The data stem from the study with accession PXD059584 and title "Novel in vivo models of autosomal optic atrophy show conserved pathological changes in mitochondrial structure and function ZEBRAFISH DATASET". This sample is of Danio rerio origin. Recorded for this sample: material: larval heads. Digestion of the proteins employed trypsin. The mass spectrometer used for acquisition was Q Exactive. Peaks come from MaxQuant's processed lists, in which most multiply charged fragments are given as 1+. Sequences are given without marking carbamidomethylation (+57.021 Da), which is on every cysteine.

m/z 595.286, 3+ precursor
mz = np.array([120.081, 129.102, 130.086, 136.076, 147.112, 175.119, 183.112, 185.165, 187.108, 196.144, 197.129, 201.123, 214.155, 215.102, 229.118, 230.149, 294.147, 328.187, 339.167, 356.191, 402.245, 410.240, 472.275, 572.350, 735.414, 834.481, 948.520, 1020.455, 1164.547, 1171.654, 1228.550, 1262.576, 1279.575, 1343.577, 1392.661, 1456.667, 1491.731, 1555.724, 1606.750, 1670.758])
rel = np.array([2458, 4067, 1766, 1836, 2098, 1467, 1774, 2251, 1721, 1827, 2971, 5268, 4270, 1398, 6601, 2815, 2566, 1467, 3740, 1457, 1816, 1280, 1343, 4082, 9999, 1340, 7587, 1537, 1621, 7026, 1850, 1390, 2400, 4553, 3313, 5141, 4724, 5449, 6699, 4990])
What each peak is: y1 at 147.112, y2 at 294.147, y9 at 1228.550, y10 at 1343.577, y11 at 1456.667, y12 at 1555.724, y13 at 1670.758, b2 at 229.118, b3 at 328.187, y1-H2O at 129.102, y1-NH3 at 130.086, y2-CH4SO at 230.149, y4-CH4SO at 472.275, y9-CH4SO at 1164.547, y10-CH4SO at 1279.575, y11-CH4SO at 1392.661, y12-CH4SO at 1491.731, y13-CH4SO at 1606.750, a2 at 201.123, immonium Y at 136.076
Matches:
1. IDVIDEERYDLEM(ox)K	high, 99%
PTMs: oxidation on M13
Bonds covered: 7 of 13
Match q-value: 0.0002
Source protein: Troponin I type 2a (Skeletal, fast), tandem duplicate 1 isoform X1 (tnni2a.1, A0AC58IV62)
Protein's organism: Danio rerio